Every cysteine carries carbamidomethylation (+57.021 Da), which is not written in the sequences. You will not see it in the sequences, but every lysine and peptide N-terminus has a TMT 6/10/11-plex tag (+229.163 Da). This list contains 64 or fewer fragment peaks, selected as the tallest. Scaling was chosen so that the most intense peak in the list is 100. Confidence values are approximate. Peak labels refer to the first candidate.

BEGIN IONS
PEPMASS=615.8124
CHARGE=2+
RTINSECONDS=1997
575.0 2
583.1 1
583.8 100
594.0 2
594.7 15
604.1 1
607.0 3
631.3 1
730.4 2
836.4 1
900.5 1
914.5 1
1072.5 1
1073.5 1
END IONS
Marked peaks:
- 607.0: prec-H2O 2+
Top candidate: M(ox)ITMYGNR [0.35]; else MITM(ox)YGNR [0.25]

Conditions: In terms of species, the sample is from Homo sapiens. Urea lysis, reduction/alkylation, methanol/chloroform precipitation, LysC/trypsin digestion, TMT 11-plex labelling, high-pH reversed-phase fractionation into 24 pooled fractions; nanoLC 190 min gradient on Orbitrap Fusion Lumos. Recorded for this sample: run type: fraction series; strain: Jurkat; material: cells; health: T-cell acute lymphoblastic leukemia cell line; time: 4 hours; tmt channels: vehicle (DMSO) x3, ALV1 1 µM, ALV2 1 µM; fraction: 5. Cleaved with trypsin. The measurements used Orbitrap Fusion Lumos as the mass spectrometer and CID for fragmentation. Fragment m/z values are accurate only to about 0.5.